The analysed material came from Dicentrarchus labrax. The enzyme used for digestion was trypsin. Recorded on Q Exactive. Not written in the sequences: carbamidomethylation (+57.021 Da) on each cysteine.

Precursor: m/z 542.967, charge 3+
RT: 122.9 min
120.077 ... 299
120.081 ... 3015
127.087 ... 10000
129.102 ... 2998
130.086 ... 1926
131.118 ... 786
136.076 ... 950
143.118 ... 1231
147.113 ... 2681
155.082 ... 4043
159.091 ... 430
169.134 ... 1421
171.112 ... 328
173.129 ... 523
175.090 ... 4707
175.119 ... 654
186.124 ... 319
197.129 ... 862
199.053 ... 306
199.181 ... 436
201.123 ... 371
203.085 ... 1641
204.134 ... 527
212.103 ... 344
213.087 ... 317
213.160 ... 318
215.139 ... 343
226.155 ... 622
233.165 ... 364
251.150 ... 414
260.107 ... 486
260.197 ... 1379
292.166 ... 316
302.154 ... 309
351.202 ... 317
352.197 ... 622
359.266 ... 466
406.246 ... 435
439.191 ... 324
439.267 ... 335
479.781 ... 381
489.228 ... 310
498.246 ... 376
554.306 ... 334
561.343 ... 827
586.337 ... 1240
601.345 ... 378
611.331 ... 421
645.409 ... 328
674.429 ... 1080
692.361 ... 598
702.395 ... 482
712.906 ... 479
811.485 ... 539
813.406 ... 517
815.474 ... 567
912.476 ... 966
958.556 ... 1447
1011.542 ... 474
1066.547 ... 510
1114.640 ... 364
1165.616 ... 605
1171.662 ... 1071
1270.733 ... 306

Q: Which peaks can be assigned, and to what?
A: y1 147.11, y2 260.20, y3 359.27, y5 561.34, y6 674.43, y7 811.49, y7^2 406.25, y8 958.56, y8^2 479.78, y10 1114.64, y11 1171.66, y11^2 586.34, y12 1270.73, y14^2 712.91, b2 203.09, b3 260.11, b11 1066.55, y1-H2O 129.10, y1-NH3 130.09, a2 175.09, int. AMV 302.15, F immonium 120.08

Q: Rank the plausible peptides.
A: AMGPVGGVFHLAMVLK
Posterior probability: 0.99
Next best: nothing close

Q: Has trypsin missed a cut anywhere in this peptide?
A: No, none.

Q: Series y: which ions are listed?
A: y1, y2, y3, y5, y6, y7, y8, y10, y11, y12 and y14.

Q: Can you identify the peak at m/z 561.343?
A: The m/z 561.343 peak is y5, meaning the last 5 residues (AMVLK), charge 1+.

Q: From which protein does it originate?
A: Fatty acid synthase (A0A8C4H7B7), residues 1992 to 2007; number of other genes with the same peptide: 5.